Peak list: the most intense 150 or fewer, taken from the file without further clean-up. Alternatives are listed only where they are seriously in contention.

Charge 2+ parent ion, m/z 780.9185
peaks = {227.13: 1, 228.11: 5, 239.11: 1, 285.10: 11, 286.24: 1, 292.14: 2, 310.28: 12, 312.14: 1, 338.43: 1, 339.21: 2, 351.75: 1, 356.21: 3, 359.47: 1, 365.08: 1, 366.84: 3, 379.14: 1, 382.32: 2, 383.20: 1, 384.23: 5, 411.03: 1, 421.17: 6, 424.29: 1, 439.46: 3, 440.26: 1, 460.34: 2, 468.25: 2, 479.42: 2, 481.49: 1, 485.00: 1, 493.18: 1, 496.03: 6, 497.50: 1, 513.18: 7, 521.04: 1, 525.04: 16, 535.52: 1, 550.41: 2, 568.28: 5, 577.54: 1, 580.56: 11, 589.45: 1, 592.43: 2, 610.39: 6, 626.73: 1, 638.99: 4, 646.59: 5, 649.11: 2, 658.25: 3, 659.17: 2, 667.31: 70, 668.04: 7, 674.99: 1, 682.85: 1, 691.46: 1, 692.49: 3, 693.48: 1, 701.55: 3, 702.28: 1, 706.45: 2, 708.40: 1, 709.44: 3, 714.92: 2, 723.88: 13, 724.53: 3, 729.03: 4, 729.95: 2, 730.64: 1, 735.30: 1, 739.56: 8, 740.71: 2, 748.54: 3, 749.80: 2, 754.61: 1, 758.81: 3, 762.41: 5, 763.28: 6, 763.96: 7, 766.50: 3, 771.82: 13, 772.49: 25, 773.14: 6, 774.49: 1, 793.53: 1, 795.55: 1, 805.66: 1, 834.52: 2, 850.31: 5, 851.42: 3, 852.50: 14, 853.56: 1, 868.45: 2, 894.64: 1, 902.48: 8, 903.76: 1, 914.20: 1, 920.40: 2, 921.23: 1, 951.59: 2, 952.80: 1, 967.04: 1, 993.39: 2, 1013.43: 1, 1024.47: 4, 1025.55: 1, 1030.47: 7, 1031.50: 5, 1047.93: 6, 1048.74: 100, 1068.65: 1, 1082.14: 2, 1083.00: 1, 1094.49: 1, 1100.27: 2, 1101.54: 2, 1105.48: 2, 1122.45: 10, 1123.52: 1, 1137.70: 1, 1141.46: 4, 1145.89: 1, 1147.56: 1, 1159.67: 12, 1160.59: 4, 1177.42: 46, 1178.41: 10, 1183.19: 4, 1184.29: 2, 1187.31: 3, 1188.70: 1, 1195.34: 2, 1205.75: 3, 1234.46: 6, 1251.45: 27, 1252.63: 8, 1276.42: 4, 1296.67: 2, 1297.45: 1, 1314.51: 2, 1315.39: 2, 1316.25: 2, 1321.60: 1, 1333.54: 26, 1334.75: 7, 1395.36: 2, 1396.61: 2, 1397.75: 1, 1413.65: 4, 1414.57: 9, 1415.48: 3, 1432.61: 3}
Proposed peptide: NIGVEPVGKVEEYK (confident, 99%)
Chemical formula: C70H113N17O23
Calculated monoisotopic mass: 1559.8195 Da
Error: +1.9 ppm
Share of listed intensity explained: 63%
From protein: Fe(3+)-citrate-binding protein YfmC (yfmC_2, A0A136WB60)
Position in protein: 86-99
Measured neutral mass: 1559.822 Da
Cleavage: one end was not made by the enzyme
Residues the ladder does not order: none
Fragment annotation: 228.11 b2, 285.10 b3, 310.28 y2, 356.21 a4, 384.23 b4, 421.17 y3-H2O, 496.03 b5-NH3, 513.18 b5, 525.04 y9^2, 568.28 y4, 580.56 y10-H2O^2, 610.39 b6, 667.31 y5, 709.44 b7, 723.88 y13^2, 766.50 b8, 771.82 p-H2O^2, 852.50 y7, 853.56 y7 iso1, 993.39 b10, 1030.47 y9-H2O, 1048.74 y9, 1122.45 b11, 1123.52 b11 iso1, 1159.67 y10-H2O, 1177.42 y10, 1178.41 y10 iso1, 1234.46 b12-NH3, 1251.45 b12, 1252.63 b12 iso1, 1333.54 y12, 1414.57 b13, 1415.48 b13 iso1

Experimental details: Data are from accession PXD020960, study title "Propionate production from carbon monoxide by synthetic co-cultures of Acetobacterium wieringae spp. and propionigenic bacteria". The study covers Acetobacterium wieringae and Anaerotignum neopropionicum DSM 3847. Recorded for this sample: strain: Acetobacterium wieringae strain JM + Anaerotignum neopropionicum DSM 3847; material: cell pellet; treatment: carbon monoxide with 20 mM acetate; medium: basal medium with 1 mM formate, 0.1 g/L yeast extract, 20 mM acetate, CO/N2/CO2 (50:30:20) headspace; time: day 15; extract: SDS lysate, in-gel trypsin digest; fraction: gel slice 3. The protein sample was treated with trypsin for digestion. Instrument = LTQ Orbitrap; fragmentation = CID. Fragment m/z values are accurate only to about 0.5.